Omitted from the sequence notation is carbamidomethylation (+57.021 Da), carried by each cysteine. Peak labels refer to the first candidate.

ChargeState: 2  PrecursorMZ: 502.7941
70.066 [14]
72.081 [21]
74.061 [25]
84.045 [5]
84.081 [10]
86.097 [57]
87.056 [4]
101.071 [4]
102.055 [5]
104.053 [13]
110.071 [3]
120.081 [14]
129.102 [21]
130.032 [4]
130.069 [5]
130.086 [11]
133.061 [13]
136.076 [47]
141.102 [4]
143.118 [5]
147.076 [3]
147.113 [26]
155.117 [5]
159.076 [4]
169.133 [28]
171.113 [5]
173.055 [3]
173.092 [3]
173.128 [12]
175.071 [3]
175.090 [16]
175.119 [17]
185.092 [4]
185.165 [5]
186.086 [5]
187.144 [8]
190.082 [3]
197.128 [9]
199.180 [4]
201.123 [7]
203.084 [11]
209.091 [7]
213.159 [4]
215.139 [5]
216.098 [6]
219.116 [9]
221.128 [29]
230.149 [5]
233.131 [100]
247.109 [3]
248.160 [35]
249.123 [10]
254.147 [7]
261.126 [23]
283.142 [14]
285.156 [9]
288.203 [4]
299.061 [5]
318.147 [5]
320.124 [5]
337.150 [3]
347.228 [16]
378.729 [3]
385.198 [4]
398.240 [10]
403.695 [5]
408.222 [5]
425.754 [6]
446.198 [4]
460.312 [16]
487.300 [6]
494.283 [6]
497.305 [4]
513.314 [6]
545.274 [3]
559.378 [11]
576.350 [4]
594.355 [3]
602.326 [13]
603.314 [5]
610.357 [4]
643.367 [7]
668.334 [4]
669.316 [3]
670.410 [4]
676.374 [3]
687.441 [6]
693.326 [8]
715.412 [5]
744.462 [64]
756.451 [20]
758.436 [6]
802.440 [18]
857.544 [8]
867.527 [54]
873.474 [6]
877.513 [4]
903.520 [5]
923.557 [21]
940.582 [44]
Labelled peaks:
mz,ion
147.11,y1 +K
248.16,y2 +T
347.23,y3 +V
460.31,y4 +L
559.38,y5 +V
687.44,y6 +Q
744.46,y7 +G
857.54,y8 +L
261.13,b2 +M(ox)L
318.15,b3 +G
545.27,b5 +QV
129.10,y1-H2O
130.09,y1-NH3
230.15,y2-H2O
670.41,y6-NH3
197.13,b2-CH4SO
254.15,b3-CH4SO
594.36,b6-CH4SO
233.13,a2
494.28,prec-NH3^2+
285.16,GQV internal
398.24,LGQV internal
72.08,imm V
74.06,imm T
84.05,imm Q-NH3
84.08,imm K-NH3
86.10,imm L/I
101.07,imm Q
104.05,imm M
Putative peptide: M(ox)LGQVLVTK
Probability correct: 0.99
Lower-ranked matches: none found
Modified residues: oxidation on M1
Share of listed intensity explained: 45%
Precursor neutral mass: 1003.574 Da
Residues whose order the peaks leave open: none

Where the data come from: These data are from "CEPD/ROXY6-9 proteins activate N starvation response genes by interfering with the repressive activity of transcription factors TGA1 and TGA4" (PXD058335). The origin of the sample is Arabidopsis thaliana. The digestion used trypsin. The spectra were recorded on Q Exactive HF. Fragment peaks have been charge-reduced to 1+ wherever their charge could be determined.